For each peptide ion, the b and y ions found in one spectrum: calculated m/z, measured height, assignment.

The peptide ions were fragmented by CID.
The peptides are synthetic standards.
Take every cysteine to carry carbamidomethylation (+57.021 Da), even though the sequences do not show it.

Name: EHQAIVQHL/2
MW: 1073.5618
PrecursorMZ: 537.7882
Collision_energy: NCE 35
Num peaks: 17
248.648 488 y4^2+
267.109 333 b2
269.161 289 y2
395.167 289 b3
397.219 178 y3
404.737 89 y7^2+
466.204 155 b4
472.241 733 b8^2+
473.267 244 y8^2+
496.288 999 y4
579.289 266 b5
609.372 400 y5
678.357 155 b6
680.409 621 y6
806.416 155 b7
808.468 666 y7
943.474 22 b8

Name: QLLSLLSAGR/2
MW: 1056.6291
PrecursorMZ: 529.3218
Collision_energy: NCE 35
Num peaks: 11
232.140 125 y2
242.150 125 b2
303.178 250 y3
355.234 125 b3
390.210 999 y4
408.751 125 y8^2+
503.294 812 y5
616.378 250 y6
668.434 125 b6
703.410 500 y7
816.494 437 y8

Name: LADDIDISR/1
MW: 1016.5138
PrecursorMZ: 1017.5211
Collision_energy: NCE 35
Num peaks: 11
375.235 490 y3
415.182 30 b4
490.262 50 y4
528.266 20 b5
603.346 909 y5
643.293 80 b6
718.373 999 y6
756.377 30 b7
833.400 140 y7
843.409 10 b8
904.437 20 y8

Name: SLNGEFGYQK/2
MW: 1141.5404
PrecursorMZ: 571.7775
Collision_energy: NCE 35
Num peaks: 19
201.123 202 b2
275.171 112 y2
315.166 67 b3
372.188 45 b4
386.187 22 y6^2+
414.698 34 y7^2+
438.235 191 y3
471.719 842 y8^2+
495.256 337 y4
501.230 168 b5
528.261 101 y9^2+
642.325 471 y5
648.299 56 b6
705.320 56 b7
771.367 123 y6
828.389 539 y7
868.384 79 b8
942.432 999 y8
996.442 270 b9

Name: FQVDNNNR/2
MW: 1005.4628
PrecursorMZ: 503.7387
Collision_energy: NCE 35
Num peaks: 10
259.128 100 y4^2+
276.134 450 b2
289.162 10 y2
375.203 110 b3
403.205 20 y3
430.204 40 y7^2+
490.230 40 b4
517.248 70 y4
632.275 300 y5
731.343 999 y6

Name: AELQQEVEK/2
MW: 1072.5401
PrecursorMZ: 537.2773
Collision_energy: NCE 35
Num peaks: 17
201.087 330 b2
276.155 120 y2
314.171 190 b3
316.666 20 y5^2+
375.224 120 y3
380.695 30 y6^2+
437.237 999 y7^2+
442.230 150 b4
501.759 180 y8^2+
504.266 260 y4
570.288 50 b5
632.325 450 y5
699.331 80 b6
760.384 440 y6
798.399 120 b7
873.468 529 y7
927.442 170 b8